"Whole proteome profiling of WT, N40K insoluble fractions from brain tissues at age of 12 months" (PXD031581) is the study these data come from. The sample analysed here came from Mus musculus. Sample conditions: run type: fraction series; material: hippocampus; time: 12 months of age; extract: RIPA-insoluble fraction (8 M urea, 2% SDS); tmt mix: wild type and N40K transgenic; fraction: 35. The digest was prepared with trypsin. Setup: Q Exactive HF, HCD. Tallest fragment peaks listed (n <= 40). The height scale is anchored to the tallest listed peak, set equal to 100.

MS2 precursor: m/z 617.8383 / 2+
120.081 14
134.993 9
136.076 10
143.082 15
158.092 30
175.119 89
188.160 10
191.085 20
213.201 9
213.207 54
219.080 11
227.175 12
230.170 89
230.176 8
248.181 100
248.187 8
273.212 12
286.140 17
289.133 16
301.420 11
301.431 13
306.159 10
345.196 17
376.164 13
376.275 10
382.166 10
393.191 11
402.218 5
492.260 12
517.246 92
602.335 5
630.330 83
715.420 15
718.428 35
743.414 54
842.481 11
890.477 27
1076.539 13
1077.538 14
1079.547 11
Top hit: (tmt)-DGDLIVSMR, probability 99%
Share of listed intensity explained: 67%
Bond coverage: 8 of 8
Species: Mus musculus
Measured neutral mass: 1233.662 Da
Order taken from the database: none
Peaks accounted for: 517.246 b3+, 175.119 y1+, 230.170 cleaved tag, 630.330 b4+, 743.414 b5+, 718.428 y6+, 158.092 y1-NH3+, 890.477 y8+, 191.085 int(SM-CO), 345.196 b1+, 286.140 int(GDL), 289.133 y2-NH3+, 715.420 a5+, 376.164 y3-NH3+, 492.260 y4+, 227.175 int(LI), 393.191 y3+, 219.080 int(SM), 842.481 b6+, 306.159 y2+, 402.218 b2+, 602.335 a4+